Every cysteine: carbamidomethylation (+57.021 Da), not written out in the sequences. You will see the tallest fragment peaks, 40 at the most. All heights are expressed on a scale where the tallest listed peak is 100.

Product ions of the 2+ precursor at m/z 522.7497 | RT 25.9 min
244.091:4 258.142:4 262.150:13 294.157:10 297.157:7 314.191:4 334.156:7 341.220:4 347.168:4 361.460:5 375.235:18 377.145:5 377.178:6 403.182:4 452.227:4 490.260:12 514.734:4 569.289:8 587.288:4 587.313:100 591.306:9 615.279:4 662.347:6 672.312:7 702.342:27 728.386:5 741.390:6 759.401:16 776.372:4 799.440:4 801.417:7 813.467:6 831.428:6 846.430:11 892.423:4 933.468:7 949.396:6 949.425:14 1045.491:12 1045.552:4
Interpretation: ENVDPDSLR (high, 99%)
Monoisotopic mass: 1043.4884 Da
Error: -3.4 ppm
Cleavages seen: 5 of 8
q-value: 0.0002
From protein: Schlafen family member 11 (SLFN11, Q7Z7L1)
Taxon: Homo sapiens
Residues the ladder does not order: E1-N2, S7-R9
Peaks accounted for:
375.235 y3 +SLR
490.260 y4 +D
587.313 y5 +P
294.157 y5++
702.342 y6 +D
801.417 y7 +V
244.091 b2 +EN

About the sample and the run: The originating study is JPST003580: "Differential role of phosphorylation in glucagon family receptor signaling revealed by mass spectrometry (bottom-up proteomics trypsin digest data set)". The sample was prepared from Homo sapiens. Experimental condition: strain: FreeStyle 293-F; material: cells; treatment: GIP (1-42); dose: 1 µM; time: 10 min. Protein digestion was performed with trypsin.